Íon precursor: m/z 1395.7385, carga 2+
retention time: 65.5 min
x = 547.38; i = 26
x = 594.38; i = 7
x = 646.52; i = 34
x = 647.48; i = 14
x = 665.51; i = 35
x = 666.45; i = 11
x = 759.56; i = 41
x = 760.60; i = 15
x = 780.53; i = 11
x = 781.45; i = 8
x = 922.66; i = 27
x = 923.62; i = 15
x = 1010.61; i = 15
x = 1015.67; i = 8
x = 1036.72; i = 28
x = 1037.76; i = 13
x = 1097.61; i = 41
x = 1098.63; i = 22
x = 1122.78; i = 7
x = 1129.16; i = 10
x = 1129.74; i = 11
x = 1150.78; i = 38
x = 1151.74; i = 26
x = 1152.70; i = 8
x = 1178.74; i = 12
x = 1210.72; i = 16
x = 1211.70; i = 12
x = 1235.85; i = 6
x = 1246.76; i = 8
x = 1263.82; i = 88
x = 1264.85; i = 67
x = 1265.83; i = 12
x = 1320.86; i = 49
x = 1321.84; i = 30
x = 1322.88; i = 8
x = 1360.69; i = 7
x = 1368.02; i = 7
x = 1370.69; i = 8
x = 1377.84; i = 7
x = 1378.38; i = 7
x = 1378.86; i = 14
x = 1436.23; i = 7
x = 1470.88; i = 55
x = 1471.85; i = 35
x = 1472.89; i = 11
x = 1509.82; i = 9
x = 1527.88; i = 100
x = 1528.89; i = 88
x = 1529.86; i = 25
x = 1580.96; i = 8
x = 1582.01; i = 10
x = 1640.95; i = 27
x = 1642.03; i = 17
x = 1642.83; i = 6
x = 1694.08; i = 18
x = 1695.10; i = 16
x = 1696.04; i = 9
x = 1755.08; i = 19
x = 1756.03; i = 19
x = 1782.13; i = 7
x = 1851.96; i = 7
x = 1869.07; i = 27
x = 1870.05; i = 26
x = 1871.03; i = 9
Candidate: (tmt)-VAFVLYNNLGPYLSTEN(deam)ASMK(tmt) [0.95]
Molecular formula: C122[13C]8H202N26[15N]2O37S
Calculated monoisotopic mass: 2789.4715 Da
Error: -3.3 ppm
Matched intensity: 83%
Residues the ladder does not order: V1-F3, P11-Y12, T15-E16, S19-K21
Interpreted peaks:
x = 547.38; i = 26; annotation = b3+
x = 594.38; i = 7; annotation = y3+
x = 646.52; i = 34; annotation = b4+
x = 647.48; i = 14; annotation = ?
x = 665.51; i = 35; annotation = y4+
x = 666.45; i = 11; annotation = y4+ M+1
x = 759.56; i = 41; annotation = b5+
x = 760.60; i = 15; annotation = b5+ M+1
x = 780.53; i = 11; annotation = y5+
x = 781.45; i = 8; annotation = ?
x = 922.66; i = 27; annotation = b6+
x = 923.62; i = 15; annotation = b6+ M+1
x = 1010.61; i = 15; annotation = y7+
x = 1015.67; i = 8; annotation = ?
x = 1036.72; i = 28; annotation = b7+
x = 1037.76; i = 13; annotation = b7+ M+1
x = 1097.61; i = 41; annotation = y8+
x = 1098.63; i = 22; annotation = y8+ M+1
x = 1122.78; i = 7; annotation = ?
x = 1129.16; i = 10; annotation = ?
x = 1129.74; i = 11; annotation = ?
x = 1150.78; i = 38; annotation = b8+
x = 1151.74; i = 26; annotation = b8+ M+1
x = 1152.70; i = 8; annotation = ?
x = 1178.74; i = 12; annotation = ?
x = 1210.72; i = 16; annotation = y9+
x = 1211.70; i = 12; annotation = y9+ M+1
x = 1235.85; i = 6; annotation = a9+
x = 1246.76; i = 8; annotation = b9-NH3+
x = 1263.82; i = 88; annotation = b9+
x = 1264.85; i = 67; annotation = b9+ M+1
x = 1265.83; i = 12; annotation = ?
x = 1320.86; i = 49; annotation = b10+
x = 1321.84; i = 30; annotation = b10+ M+1
x = 1322.88; i = 8; annotation = ?
x = 1360.69; i = 7; annotation = ?
x = 1368.02; i = 7; annotation = ?
x = 1370.69; i = 8; annotation = ?
x = 1377.84; i = 7; annotation = ?
x = 1378.38; i = 7; annotation = ?
x = 1378.86; i = 14; annotation = ?
x = 1436.23; i = 7; annotation = ?
x = 1470.88; i = 55; annotation = y11+
x = 1471.85; i = 35; annotation = y11+ M+1
x = 1472.89; i = 11; annotation = ?
x = 1509.82; i = 9; annotation = y12-H2O+
x = 1527.88; i = 100; annotation = y12+
x = 1528.89; i = 88; annotation = y12+ M+1
x = 1529.86; i = 25; annotation = ?
x = 1580.96; i = 8; annotation = b12+
x = 1582.01; i = 10; annotation = ?
x = 1640.95; i = 27; annotation = y13+
x = 1642.03; i = 17; annotation = y13+ M+1
x = 1642.83; i = 6; annotation = ?
x = 1694.08; i = 18; annotation = b13+
x = 1695.10; i = 16; annotation = b13+ M+1
x = 1696.04; i = 9; annotation = ?
x = 1755.08; i = 19; annotation = y14+
x = 1756.03; i = 19; annotation = y14+ M+1
x = 1782.13; i = 7; annotation = ?
x = 1851.96; i = 7; annotation = y15-NH3+
x = 1869.07; i = 27; annotation = y15+
x = 1870.05; i = 26; annotation = y15+ M+1
x = 1871.03; i = 9; annotation = ?

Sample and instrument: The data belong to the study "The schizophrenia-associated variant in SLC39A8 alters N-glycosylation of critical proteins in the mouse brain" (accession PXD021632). Sample: Mus musculus. The sample: material: cerebral cortex; time: adult; extract: N-glycopeptides (HILIC and multi-lectin enrichment, PNGase F deglycosylated); fraction: 14. The digesting enzyme was trypsin. Precursors were fragmented using CID; instrument: Orbitrap Fusion Lumos. Fragments were measured at unit resolution, so match them within 0.5 m/z.